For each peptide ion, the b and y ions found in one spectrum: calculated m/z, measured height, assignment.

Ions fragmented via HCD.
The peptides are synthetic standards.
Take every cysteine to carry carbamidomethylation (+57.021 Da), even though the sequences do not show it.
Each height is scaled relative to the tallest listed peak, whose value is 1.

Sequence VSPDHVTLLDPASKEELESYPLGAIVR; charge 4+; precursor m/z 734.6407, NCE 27
175.119: 0.020 [y1]
187.108: 0.070 [b2]
274.187: 0.020 [y2]
363.237: 0.910 [y7^2+]
387.271: 0.030 [y3]
425.227: 0.010 [b8^2+]
444.769: 0.070 [y8^2+]
458.309: 0.040 [y4]
481.769: 0.010 [b9^2+]
515.330: 0.440 [y5]
536.246: 0.020 [b5]
539.282: 0.090 [b10^2+]
620.335: 0.020 [y17^3+]
623.327: 0.020 [b12^2+]
628.414: 0.180 [y6]
635.315: 0.050 [b6]
654.334: 0.020 [b18^3+]
683.344: 0.020 [b19^3+]
725.467: 1.000 [y7]
736.362: 0.030 [b7]
845.954: 0.020 [y15^2+]
849.446: 0.060 [b8]
850.430: 0.030 [b24^3+]
859.933: 0.050 [b16^2+]
881.473: 0.010 [y16^2+]
888.530: 0.030 [y8]
916.475: 0.060 [b17^2+]
929.999: 0.110 [y17^2+]
962.531: 0.090 [b9]
975.562: 0.060 [y9]
980.997: 0.060 [b18^2+]
987.513: 0.030 [y18^2+]
1024.513: 0.180 [b19^2+]
1077.557: 0.180 [b10]
1104.605: 0.010 [y10]
1106.044: 0.100 [b20^2+]
1245.647: 0.020 [b12]
1332.679: 0.010 [b13]

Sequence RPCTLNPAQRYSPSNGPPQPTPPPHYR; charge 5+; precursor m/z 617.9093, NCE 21
314.665: 0.045 [b5^2+]
322.171: 0.045 [y8^3+]
371.687: 0.159 [b6^2+]
383.703: 0.682 [y6^2+]
397.209: 0.068 [y10^3+]
420.213: 0.114 [b7^2+]
429.560: 0.727 [y11^3+]
434.227: 0.023 [y7^2+]
448.567: 0.136 [y12^3+]
455.732: 0.136 [b8^2+]
482.754: 0.409 [y8^2+]
515.240: 0.114 [b4]
519.761: 0.023 [b9^2+]
546.783: 0.023 [y9^2+]
572.294: 0.091 [y4]
595.309: 0.818 [y10^2+]
597.812: 0.068 [b10^2+]
600.625: 0.432 [b16^3+]
628.324: 0.205 [b5]
632.976: 0.045 [b17^3+]
643.836: 0.341 [y11^2+]
665.327: 0.091 [b18^3+]
669.347: 0.091 [y5]
672.346: 0.114 [y12^2+]
679.343: 0.068 [b11^2+]
708.013: 0.023 [b19^3+]
722.859: 0.386 [b12^2+]
726.028: 0.068 [y19^3+]
729.368: 0.068 [y13^2+]
742.366: 0.386 [b6]
766.399: 0.455 [y6]
772.884: 0.023 [y14^2+]
782.058: 0.205 [y21^3+]
806.397: 0.068 [b22^3+]
814.902: 0.159 [b14^2+]
820.072: 0.045 [y22^3+]
871.923: 0.182 [b15^2+]
891.449: 0.205 [y24^3+]
900.434: 1.000 [b16^2+]
964.500: 0.364 [y8]
1061.516: 0.045 [b19^2+]

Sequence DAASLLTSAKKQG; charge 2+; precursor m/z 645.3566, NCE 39
187.071: 1.000 [b2]
204.098: 0.100 [y2]
258.108: 0.430 [b3]
332.193: 0.300 [y3]
345.140: 0.270 [b4]
360.206: 0.030 [y7^2+]
416.748: 0.030 [y8^2+]
458.225: 0.060 [b5]
460.288: 0.160 [y4]
516.806: 0.010 [y10^2+]
531.325: 0.080 [y5]
552.325: 0.010 [y11^2+]
571.309: 0.020 [b6]
618.357: 0.120 [y6]
719.405: 0.220 [y7]
832.489: 0.140 [y8]
945.573: 0.040 [y9]
1032.605: 0.030 [y10]

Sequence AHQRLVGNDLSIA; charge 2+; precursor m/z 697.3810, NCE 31
203.139: 0.158 [y2]
209.103: 0.284 [b2]
290.171: 0.032 [y3]
337.162: 0.042 [b3]
353.211: 0.053 [b6^2+]
438.744: 0.053 [b8^2+]
493.263: 0.042 [b4]
496.257: 1.000 [b9^2+]
552.799: 0.347 [b10^2+]
596.315: 0.558 [b11^2+]
606.347: 0.042 [b5]
705.415: 0.221 [b6]
762.437: 0.042 [b7]
876.480: 0.053 [b8]
991.507: 0.347 [b9]
1104.591: 0.105 [b10]
1185.659: 0.074 [y11]
1191.623: 0.221 [b11]

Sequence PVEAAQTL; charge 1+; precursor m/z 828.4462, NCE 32
132.102: 0.050 [y1]
197.128: 0.490 [b2]
233.150: 0.050 [y2]
326.171: 0.940 [b3]
361.208: 0.050 [y3]
397.208: 1.000 [b4]
432.245: 0.010 [y4]
468.245: 0.540 [b5]
503.282: 0.010 [y5]
596.304: 0.290 [b6]
632.325: 0.020 [y6]
697.352: 0.100 [b7]

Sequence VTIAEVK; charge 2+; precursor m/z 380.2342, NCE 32
147.113: 0.390 [y1]
201.123: 0.450 [b2]
246.181: 1.000 [y2]
280.176: 0.020 [y5^2+]
375.224: 0.200 [y3]
385.245: 0.100 [b4]
446.261: 0.950 [y4]
514.287: 0.040 [b5]
559.345: 0.790 [y5]
660.393: 0.740 [y6]

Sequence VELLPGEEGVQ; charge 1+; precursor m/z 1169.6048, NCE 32
147.076: 0.050 [y1]
229.118: 0.230 [b2]
246.145: 0.020 [y2]
342.202: 0.270 [b3]
432.209: 0.040 [y4]
455.286: 0.030 [b4]
561.251: 0.010 [y5]
618.273: 0.020 [y6]
715.326: 1.000 [y7]
738.403: 0.020 [b7]
828.410: 0.080 [y8]
867.446: 0.010 [b8]
924.467: 0.020 [b9]
1023.536: 0.010 [b10]

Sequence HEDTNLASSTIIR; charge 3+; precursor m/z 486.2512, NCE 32
175.119: 0.150 [y1]
267.109: 0.110 [b2]
288.203: 0.090 [y2]
299.117: 0.020 [b5^2+]
355.659: 0.040 [b6^2+]
382.136: 0.050 [b3]
401.287: 0.120 [y3]
483.183: 0.140 [b4]
502.335: 0.190 [y4]
589.367: 0.260 [y5]
597.226: 1.000 [b5]
676.399: 0.950 [y6]
710.310: 0.420 [b6]
747.436: 0.350 [y7]
781.348: 0.050 [b7]
860.520: 0.020 [y8]